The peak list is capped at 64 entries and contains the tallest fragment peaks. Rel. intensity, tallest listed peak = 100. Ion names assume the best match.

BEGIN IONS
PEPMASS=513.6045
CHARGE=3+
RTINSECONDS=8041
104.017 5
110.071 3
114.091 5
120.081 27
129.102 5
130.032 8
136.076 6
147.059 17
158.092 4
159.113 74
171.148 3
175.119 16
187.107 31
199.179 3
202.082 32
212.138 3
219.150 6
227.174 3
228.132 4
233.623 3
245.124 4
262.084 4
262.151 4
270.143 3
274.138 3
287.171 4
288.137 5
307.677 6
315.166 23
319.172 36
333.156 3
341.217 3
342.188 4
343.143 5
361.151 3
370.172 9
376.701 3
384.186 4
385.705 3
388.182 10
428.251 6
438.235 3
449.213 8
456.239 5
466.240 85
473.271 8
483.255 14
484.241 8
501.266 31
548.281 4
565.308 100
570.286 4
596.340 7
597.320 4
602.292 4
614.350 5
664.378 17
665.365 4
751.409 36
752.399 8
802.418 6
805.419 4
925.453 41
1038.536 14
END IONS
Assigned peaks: F immonium (120.081), y1-NH3 (158.092), a2 (159.113), y1 (175.119), b2 (187.107), internal II-CO (199.179), internal SN (202.082), internal II (227.174), internal NI (228.132), y4^2 (233.623), y2-NH3 (245.124), internal C(pam)S (262.084), y2 (262.151), b3 (274.138), internal IC(pam) (288.137), internal SNI (315.166), y3 (319.172), internal NII (341.217), internal C(pam)SV-H2O (343.143), internal C(pam)SV (361.151), b4-H2O (370.172), b4 (388.182), internal SNII (428.251), y4-NH3 (449.213), y4 (466.240), a5 (473.271), b5-H2O (483.255), b5-NH3 (484.241), b5 (501.266), y5-NH3 (548.281), y5 (565.308), b6-H2O (596.340), b6-NH3 (597.320), b6 (614.350), y6 (664.378), y7 (751.409), y8 (925.453), y9 (1038.536)
Top candidate: SVSNIIC(pam)SVVFGSR
Assignment confidence: fairly high
Calculated mass: 1537.7923 Da
Cleavages seen: 12 of 13
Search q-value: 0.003
Protein's organism: Mus musculus
Measured neutral mass: 1537.792 Da

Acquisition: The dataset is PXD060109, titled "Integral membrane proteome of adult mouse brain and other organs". Sample origin: Mus musculus. The sample was digested using trypsin.